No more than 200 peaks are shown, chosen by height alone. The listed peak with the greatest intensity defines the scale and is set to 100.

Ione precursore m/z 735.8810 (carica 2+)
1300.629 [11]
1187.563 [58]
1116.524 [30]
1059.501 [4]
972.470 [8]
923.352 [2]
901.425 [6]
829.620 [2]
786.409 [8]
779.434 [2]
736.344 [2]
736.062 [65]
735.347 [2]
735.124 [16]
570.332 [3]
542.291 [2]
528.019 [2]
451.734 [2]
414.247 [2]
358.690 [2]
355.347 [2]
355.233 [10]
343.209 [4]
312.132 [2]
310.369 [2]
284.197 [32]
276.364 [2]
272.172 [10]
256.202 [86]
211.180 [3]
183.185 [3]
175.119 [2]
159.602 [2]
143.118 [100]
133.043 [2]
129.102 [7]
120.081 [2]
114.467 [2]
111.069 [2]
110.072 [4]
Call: AVLGDDEITREPR [90%]
Calculated mass: 1469.7474 Da | Mass error: +0.0 ppm | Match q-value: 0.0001 | Protein match: Disks large homolog 1 (DLG1, Q12959) | Position in protein: 453-465 | Species: Homo sapiens | Neutral mass: 1469.747 Da | Order not shown by the fragments: A1-L3, G4-E11
Annotated peaks: [(143.118, "a2"), (175.119, "y1"), (256.202, "a3"), (272.172, "y2"), (284.197, "b3"), (1187.563, "y10")]

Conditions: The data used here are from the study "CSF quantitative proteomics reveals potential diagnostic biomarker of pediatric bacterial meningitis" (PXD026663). In terms of species, the sample is from Homo sapiens. Sample details: material: cerebrospinal fluid. Proteins were proteolysed with trypsin. Instrument: Q Exactive. Where isotope peaks gave a fragment's charge, it was converted to its singly charged m/z.